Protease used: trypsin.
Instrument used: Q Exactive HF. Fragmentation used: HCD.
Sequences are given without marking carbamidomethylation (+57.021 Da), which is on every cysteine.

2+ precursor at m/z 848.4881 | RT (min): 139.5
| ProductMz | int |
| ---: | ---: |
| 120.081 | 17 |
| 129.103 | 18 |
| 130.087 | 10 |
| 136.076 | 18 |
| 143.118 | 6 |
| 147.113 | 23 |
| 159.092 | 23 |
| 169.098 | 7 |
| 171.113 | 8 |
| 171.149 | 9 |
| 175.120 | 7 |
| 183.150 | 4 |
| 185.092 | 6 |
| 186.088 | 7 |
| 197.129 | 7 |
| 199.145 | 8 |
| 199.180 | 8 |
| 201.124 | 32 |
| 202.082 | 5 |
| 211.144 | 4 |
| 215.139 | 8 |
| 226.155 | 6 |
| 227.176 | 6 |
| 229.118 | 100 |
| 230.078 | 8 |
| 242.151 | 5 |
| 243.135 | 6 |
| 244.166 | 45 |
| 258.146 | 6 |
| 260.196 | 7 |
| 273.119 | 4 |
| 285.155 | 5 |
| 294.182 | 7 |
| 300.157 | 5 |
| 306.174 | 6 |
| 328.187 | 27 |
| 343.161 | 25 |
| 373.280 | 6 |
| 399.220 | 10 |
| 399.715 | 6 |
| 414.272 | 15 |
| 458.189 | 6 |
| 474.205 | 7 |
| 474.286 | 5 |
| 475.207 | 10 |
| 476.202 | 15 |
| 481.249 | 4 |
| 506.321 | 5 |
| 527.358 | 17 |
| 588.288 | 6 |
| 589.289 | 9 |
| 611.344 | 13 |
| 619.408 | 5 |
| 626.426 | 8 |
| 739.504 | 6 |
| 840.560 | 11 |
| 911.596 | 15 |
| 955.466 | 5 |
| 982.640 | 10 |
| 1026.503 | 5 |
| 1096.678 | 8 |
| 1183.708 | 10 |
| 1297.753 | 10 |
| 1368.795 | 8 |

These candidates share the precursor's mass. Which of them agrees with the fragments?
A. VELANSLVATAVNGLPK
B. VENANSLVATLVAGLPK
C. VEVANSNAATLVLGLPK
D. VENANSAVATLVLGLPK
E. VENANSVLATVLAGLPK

(C)
b and y ions matched: 4 for A, 5 for B, 16 for C, 10 for D and 6 for E.

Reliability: 0.99
Fragment ions:
129.103: y1-H2O
130.087: y1-NH3
143.118: VA-CO internal
147.113: y1
171.113: VA internal
183.150: LP-CO internal
186.088: AN internal
197.129: TL-H2O internal
201.124: a2
202.082: NS internal
211.144: LP internal
215.139: TL internal
226.155: y2-H2O
229.118: b2
244.166: y2
273.119: ANS internal
285.155: VAN internal
300.157: EVA internal
328.187: b3
399.220: b4
414.272: y4
527.358: y5
626.426: y6
739.504: y7
840.560: y8
911.596: y9
982.640: y10
1096.678: y11
1183.708: y12
1297.753: y13
1368.795: y14